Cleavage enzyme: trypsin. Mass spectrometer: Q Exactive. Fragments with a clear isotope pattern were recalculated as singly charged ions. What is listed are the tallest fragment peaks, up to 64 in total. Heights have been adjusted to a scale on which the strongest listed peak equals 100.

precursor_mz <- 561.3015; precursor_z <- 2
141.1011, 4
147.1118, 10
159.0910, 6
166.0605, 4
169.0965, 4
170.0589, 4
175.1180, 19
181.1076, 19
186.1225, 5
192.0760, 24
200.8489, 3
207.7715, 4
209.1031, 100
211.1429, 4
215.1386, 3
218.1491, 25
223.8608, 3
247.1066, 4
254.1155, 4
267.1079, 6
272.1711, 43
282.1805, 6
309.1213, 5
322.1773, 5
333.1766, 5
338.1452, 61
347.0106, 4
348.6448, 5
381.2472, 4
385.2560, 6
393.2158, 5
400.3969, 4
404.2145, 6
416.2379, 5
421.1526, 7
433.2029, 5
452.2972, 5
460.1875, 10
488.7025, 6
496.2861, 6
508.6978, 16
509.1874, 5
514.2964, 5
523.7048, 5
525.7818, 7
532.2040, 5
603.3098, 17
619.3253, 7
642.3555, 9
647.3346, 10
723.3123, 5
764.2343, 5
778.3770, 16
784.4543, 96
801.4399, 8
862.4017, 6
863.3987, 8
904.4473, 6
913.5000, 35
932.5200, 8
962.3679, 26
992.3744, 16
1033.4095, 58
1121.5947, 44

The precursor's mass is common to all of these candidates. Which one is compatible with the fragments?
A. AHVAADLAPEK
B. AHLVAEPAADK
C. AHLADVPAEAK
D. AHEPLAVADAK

It is D, AHEPLAVADAK.

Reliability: high
Assigned peaks:
ion	m/z
y1	147.1118
a2	181.1076
b2	209.1031
int PL	211.1429
y2	218.1491
int HE	267.1079
int PLA	282.1805
y3	333.1766
b3	338.1452
int PLAV	381.2472
y4	404.2145
y10++	525.7818
b6	619.3253
y8	784.4543
b9	904.4473
y9	913.5000
p	1121.5947